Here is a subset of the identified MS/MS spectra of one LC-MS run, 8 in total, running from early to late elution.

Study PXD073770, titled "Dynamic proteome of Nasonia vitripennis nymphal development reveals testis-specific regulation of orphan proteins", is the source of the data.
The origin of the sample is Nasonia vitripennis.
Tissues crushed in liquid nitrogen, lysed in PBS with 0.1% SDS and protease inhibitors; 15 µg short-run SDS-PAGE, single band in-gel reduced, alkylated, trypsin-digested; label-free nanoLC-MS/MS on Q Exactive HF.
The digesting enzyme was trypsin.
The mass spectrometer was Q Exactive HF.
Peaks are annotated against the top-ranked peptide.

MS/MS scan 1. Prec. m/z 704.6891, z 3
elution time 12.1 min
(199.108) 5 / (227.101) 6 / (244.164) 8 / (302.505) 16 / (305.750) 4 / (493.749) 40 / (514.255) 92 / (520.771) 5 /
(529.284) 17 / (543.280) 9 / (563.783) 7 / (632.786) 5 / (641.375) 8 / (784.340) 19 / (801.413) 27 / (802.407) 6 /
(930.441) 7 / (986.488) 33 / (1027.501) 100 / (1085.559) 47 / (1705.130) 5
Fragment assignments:
m/z 244.164: y2 +PK
m/z 801.413: y7
m/z 930.441: y8 +E
m/z 1027.501: y9 +P
m/z 514.255: y9++
m/z 563.783: y10++ +V
m/z 986.488: b11
m/z 493.749: b11++
m/z 1085.559: b12 +V
m/z 543.280: b12++
m/z 199.108: int PE-CO
m/z 227.101: int PE
Candidate: KKAGAGEASADVPEGEENKPK
Estimated confidence: 90%
Modifications: none | Mass error: -1.9 ppm | Matched intensity: 82% | Stretches of unproven order: K1-D11, G15-K19, P20-K21

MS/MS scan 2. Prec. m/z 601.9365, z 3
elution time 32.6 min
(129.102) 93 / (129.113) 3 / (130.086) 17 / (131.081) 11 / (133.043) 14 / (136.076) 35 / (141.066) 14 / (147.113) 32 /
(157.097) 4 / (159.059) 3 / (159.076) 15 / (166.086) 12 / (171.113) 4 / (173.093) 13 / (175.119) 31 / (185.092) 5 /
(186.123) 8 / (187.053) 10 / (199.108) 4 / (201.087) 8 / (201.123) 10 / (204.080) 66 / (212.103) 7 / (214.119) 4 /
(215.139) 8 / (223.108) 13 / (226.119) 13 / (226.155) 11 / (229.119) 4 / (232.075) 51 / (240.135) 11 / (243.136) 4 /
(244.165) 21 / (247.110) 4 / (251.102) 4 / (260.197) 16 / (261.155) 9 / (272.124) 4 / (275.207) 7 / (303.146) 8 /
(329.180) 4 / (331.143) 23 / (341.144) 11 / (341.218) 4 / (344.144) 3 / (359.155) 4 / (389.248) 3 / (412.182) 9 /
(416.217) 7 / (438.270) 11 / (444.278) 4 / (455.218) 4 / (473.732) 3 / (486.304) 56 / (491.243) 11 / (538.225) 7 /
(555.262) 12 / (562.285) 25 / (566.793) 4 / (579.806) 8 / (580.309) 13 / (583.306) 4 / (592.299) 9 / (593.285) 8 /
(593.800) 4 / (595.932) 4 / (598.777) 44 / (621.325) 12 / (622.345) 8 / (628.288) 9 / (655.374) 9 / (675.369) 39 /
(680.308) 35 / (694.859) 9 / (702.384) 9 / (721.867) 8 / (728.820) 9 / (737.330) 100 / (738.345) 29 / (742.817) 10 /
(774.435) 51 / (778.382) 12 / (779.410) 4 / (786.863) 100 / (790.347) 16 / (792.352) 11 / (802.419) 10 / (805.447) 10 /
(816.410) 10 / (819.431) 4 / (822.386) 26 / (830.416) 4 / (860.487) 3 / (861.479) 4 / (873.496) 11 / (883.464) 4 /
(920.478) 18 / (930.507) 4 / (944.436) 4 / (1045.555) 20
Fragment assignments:
m/z 175.119: y1 +R
m/z 790.347: y7
m/z 473.732: y8++ +R
m/z 555.262: y9++ +Y
m/z 598.777: y10++ +S
m/z 680.308: y11++ +Y
m/z 737.330: y12++ +N
m/z 786.863: y13++ +V
m/z 822.386: y14++ +A
m/z 232.075: b2 +C(+57.02)A
m/z 331.143: b3 +V
m/z 728.820: y12-NH3++
m/z 133.043: a1
m/z 204.080: a2
m/z 303.146: a3
m/z 595.932: prec-H2O+++
m/z 129.113: immonium R
m/z 136.076: immonium Y
Candidate: C(+57.02)AVNYSYRPVC(+57.02)GSDR
Estimated confidence: 99%
Modifications: carbamidomethylation on C1 and carbamidomethylation on C11 | Mass error: +2.7 ppm | Matched intensity: 38% | Stretches of unproven order: P9-D14

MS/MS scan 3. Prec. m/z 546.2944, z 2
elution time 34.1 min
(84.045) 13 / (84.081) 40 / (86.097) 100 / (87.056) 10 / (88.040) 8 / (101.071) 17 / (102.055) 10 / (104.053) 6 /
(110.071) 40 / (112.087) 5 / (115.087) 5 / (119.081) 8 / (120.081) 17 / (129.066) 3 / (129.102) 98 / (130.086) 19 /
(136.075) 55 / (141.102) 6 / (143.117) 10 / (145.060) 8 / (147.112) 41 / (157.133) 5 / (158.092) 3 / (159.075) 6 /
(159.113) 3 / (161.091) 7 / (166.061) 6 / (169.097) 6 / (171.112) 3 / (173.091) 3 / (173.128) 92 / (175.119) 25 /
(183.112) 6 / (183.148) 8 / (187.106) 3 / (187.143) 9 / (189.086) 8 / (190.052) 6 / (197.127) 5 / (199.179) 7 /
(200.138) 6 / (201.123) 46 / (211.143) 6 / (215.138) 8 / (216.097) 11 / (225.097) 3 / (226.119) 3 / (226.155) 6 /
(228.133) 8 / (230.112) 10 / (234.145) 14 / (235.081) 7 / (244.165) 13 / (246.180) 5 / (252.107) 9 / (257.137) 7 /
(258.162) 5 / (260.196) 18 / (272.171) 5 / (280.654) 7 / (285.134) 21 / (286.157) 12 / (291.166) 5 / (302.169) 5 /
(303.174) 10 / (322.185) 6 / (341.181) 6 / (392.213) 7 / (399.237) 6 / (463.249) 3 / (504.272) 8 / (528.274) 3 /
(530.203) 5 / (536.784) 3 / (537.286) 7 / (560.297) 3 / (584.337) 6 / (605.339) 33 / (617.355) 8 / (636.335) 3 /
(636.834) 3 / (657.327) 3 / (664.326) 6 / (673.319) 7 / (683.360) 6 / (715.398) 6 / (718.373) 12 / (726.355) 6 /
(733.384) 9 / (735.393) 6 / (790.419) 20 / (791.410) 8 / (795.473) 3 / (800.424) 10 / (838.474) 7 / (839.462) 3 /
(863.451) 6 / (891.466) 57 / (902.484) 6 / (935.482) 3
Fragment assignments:
m/z 175.119: y1 +R
m/z 605.339: y5
m/z 303.174: y5++
m/z 790.419: y8 +GGA
m/z 891.466: y9 +T
m/z 201.123: b2 +TV
m/z 302.169: b3 +T
m/z 158.092: y1-NH3
m/z 183.112: b2-H2O
m/z 341.181: b4-H2O
m/z 173.128: a2
m/z 537.286: prec-H2O++
m/z 216.097: int TGG
m/z 226.119: int GAP
m/z 86.097: immonium L/I
m/z 112.087: immonium R-NH3
m/z 136.075: immonium Y
Candidate: TVTGGAPLYGR
Estimated confidence: 90%
Modifications: none | Mass error: -2.6 ppm | Matched intensity: 38% | Stretches of unproven order: T1-V2, G4-A6, P7-G10

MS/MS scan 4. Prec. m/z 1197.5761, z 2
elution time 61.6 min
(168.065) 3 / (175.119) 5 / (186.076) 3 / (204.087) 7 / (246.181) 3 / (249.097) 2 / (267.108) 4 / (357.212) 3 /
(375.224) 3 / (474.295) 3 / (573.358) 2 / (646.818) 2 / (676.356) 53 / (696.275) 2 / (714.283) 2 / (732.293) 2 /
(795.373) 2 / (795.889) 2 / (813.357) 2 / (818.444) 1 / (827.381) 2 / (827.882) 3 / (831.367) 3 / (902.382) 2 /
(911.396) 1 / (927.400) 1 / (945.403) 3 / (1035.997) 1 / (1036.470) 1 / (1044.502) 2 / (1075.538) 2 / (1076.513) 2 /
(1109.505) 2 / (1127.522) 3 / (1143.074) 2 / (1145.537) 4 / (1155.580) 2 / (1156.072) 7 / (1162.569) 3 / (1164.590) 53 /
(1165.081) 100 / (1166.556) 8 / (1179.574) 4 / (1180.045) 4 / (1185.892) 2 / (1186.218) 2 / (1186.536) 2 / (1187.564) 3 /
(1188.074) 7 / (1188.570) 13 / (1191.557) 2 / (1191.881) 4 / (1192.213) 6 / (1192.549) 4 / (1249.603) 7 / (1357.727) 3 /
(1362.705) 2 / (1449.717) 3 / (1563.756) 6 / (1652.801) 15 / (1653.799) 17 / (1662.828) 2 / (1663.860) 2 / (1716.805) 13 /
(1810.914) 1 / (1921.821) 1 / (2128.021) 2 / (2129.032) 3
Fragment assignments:
m/z 246.181: y2 +VK
m/z 375.224: y3 +E
m/z 474.295: y4 +V
m/z 573.358: y5 +V
m/z 818.444: y7 +NM
m/z 1075.538: y9 +QE
m/z 1162.569: y10 +S
m/z 1249.603: y11 +S
m/z 1362.705: y12 +I
m/z 1449.717: y13 +S
m/z 1563.756: y14 +N
m/z 1662.828: y15 +V
m/z 1035.997: y19++
m/z 2128.021: y20 +G
m/z 267.108: b2 +EH
m/z 732.293: b7
m/z 831.367: b8 +V
m/z 945.403: b9 +N
m/z 1145.537: b11 +SI
m/z 911.396: b17++
m/z 357.212: y3-H2O
m/z 249.097: b2-H2O
m/z 714.283: b7-H2O
m/z 813.357: b8-H2O
m/z 927.400: b9-H2O
m/z 1127.522: b11-H2O
m/z 902.382: b17-H2O++
m/z 1188.570: prec-H2O++
m/z 2129.032: y20 iso1
Candidate: EHGSSSFVNSISSQENMVVEVK
Estimated confidence: 90%
Modifications: none | Mass error: +8.7 ppm | Matched intensity: 20% | Stretches of unproven order: E1-H2, S4-F7, Q14-E15, N16-M17, V21-K22

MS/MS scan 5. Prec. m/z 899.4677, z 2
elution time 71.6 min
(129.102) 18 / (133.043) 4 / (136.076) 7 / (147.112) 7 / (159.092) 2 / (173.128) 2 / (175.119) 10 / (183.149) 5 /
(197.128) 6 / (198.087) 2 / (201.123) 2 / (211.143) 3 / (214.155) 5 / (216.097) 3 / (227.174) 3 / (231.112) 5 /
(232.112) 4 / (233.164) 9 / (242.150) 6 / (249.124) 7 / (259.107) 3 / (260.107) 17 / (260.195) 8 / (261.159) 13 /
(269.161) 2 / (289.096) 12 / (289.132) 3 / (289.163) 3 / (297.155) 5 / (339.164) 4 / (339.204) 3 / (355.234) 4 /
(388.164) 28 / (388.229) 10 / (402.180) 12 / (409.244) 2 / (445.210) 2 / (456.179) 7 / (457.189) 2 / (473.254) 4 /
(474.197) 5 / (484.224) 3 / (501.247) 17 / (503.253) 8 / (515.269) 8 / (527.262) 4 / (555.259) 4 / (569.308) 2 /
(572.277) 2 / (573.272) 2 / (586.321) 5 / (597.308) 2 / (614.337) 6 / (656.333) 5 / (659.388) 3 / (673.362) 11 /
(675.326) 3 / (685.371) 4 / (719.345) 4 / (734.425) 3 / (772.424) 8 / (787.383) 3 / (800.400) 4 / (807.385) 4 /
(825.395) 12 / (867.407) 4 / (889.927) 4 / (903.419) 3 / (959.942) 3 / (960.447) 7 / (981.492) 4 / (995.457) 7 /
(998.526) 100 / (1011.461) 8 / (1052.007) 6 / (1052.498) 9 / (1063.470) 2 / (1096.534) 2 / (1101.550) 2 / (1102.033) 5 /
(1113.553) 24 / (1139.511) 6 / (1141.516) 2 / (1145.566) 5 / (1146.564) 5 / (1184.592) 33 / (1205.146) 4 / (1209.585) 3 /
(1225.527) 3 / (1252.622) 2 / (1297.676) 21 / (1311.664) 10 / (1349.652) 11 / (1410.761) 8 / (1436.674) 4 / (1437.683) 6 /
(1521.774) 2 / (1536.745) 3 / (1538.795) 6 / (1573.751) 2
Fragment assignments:
m/z 175.119: y1 +R
m/z 289.163: y2 +N
m/z 388.229: y3 +V
m/z 503.253: y4 +D
m/z 673.362: y6 +GI
m/z 772.424: y7 +V
m/z 998.526: y9 +PE
m/z 1113.553: y10 +D
m/z 1184.592: y11 +A
m/z 1297.676: y12 +L
m/z 1410.761: y13 +L
m/z 260.107: b2 +VC(+57.02)
m/z 388.164: b3 +Q
m/z 501.247: b4 +L
m/z 614.337: b5 +L
m/z 685.371: b6 +A
m/z 800.400: b7 +D
m/z 656.333: y6-NH3
m/z 981.492: y9-NH3
m/z 1096.534: y10-NH3
m/z 484.224: b4-NH3
m/z 597.308: b5-NH3
m/z 232.112: a2
m/z 473.254: a4
m/z 214.155: int QL-CO
m/z 227.174: int LL
m/z 242.150: int QL
m/z 289.096: int C(+57.02)Q
m/z 355.234: int QLL
m/z 402.180: int C(+57.02)QL
m/z 133.043: immonium C(cam)
Candidate: VC(+57.02)QLLADPEVGIDVNR
Estimated confidence: 90%
Modifications: carbamidomethylation on C2 | Mass error: +6.5 ppm | Matched intensity: 54% | Stretches of unproven order: V1-C2, P8-E9, G11-I12

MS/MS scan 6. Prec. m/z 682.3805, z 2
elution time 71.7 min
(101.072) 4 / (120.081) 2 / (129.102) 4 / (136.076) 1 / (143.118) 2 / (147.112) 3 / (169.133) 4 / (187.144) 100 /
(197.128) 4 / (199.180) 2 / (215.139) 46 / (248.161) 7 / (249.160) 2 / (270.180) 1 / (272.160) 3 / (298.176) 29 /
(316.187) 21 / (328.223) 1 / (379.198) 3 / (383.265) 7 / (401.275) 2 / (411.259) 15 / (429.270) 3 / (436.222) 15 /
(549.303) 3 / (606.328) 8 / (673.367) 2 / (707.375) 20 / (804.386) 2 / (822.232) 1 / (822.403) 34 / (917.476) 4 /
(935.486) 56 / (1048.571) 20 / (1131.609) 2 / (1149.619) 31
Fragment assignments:
m/z 147.112: y1 +K
m/z 248.161: y2 +T
m/z 379.198: y3 +M
m/z 436.222: y4 +G
m/z 549.303: y5 +I
m/z 606.328: y6 +G
m/z 707.375: y7 +T
m/z 822.403: y8 +D
m/z 935.486: y9 +I
m/z 1048.571: y10 +I
m/z 1149.619: y11 +T
m/z 215.139: b2 +TL
m/z 316.187: b3 +T
m/z 429.270: b4 +I
m/z 129.102: y1-H2O
m/z 804.386: y8-H2O
m/z 917.476: y9-H2O
m/z 1131.609: y11-H2O
m/z 197.128: b2-H2O
m/z 298.176: b3-H2O
m/z 411.259: b4-H2O
m/z 187.144: a2
m/z 401.275: a4
m/z 673.367: prec-H2O++
m/z 272.160: int TGI
m/z 328.223: int LTI
Candidate: TLTIIDTGIGMTK
Estimated confidence: 99%
Modifications: none | Mass error: +2.6 ppm | Matched intensity: 94% | Stretches of unproven order: T1-L2

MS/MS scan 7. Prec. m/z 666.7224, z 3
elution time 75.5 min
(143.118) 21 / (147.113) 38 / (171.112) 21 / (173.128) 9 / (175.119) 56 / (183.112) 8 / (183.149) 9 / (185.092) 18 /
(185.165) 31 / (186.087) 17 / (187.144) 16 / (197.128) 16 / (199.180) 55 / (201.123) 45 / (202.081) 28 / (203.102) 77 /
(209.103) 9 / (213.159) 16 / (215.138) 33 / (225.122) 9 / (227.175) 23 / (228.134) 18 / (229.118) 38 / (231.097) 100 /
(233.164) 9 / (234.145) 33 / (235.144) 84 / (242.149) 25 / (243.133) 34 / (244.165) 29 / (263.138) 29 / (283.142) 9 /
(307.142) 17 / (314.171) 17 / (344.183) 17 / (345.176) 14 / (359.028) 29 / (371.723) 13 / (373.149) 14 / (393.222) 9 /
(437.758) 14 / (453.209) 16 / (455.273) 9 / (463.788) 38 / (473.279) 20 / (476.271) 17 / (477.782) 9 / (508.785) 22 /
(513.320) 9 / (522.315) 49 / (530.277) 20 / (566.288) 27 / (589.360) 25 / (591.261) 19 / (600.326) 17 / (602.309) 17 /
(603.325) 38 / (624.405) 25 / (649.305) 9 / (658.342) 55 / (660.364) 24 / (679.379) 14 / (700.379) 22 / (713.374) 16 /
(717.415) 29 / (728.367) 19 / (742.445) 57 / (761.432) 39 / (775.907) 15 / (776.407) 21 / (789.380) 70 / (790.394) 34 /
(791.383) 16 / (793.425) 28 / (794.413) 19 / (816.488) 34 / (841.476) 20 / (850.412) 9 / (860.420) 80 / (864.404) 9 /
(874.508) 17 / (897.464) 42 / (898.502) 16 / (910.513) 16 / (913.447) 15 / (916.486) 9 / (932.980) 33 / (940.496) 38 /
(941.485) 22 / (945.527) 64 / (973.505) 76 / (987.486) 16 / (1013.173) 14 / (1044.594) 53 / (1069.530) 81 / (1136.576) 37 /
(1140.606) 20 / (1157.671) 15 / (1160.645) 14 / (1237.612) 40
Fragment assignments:
m/z 147.113: y1 +K
m/z 234.145: y2 +S
m/z 476.271: y4 +LE
m/z 589.360: y5 +L
m/z 717.415: y6 +Q
m/z 816.488: y7 +V
m/z 945.527: y8 +E
m/z 1044.594: y9 +V
m/z 1157.671: y10 +L
m/z 600.326: b5
m/z 841.476: b7 +QL
m/z 477.782: b8++ +L
m/z 345.176: y3-H2O
m/z 700.379: y6-NH3
m/z 874.508: b15-NH3++
Candidate: KLDDKQLLVEVQLLESK
Estimated confidence: 90%
Modifications: none | Mass error: +2.3 ppm | Matched intensity: 15% | Stretches of unproven order: K1-K5, Q6-L7, L14-E15
Likely interfering peptide: TEIEAAM(+15.99)TYLAMGAHFAR [z=3] - y1 175.119, b2 231.097, b3 344.183, y3 393.222, y6 658.342, y7 789.380, y8 860.420, y9 973.505, y11 1237.612

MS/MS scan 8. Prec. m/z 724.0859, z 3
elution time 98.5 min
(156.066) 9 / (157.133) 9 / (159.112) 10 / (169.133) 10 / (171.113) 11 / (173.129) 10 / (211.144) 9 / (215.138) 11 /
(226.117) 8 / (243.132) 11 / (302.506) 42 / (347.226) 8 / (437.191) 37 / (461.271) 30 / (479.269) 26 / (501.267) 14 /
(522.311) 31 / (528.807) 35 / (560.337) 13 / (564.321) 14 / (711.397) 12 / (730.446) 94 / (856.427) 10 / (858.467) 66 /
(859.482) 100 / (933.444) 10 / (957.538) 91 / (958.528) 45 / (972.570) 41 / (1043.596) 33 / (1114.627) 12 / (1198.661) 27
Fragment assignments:
m/z 347.226: y3 +SLK
m/z 461.271: y4 +N
m/z 560.337: y5 +V
m/z 730.446: y7 +GI
m/z 859.482: y8 +E
m/z 972.570: y9 +I
m/z 1043.596: y10 +A
m/z 522.311: y10++
m/z 1114.627: y11 +A
m/z 501.267: b5
m/z 711.397: b7 +PI
m/z 858.467: b8 +F
m/z 957.538: b9 +V
m/z 479.269: b9++
m/z 528.807: b10++ +V
m/z 564.321: b11++ +A
m/z 1198.661: b12 +A
m/z 171.113: int VA
m/z 211.144: int PI
m/z 215.138: int IE-CO
m/z 243.132: int IE
Candidate: KSVGEPIFVVAAIEGIVNSLK
Estimated confidence: 99%
Modifications: none | Mass error: -2.3 ppm | Matched intensity: 78% | Stretches of unproven order: K1-E5, P6-I7, G15-I16, S19-K21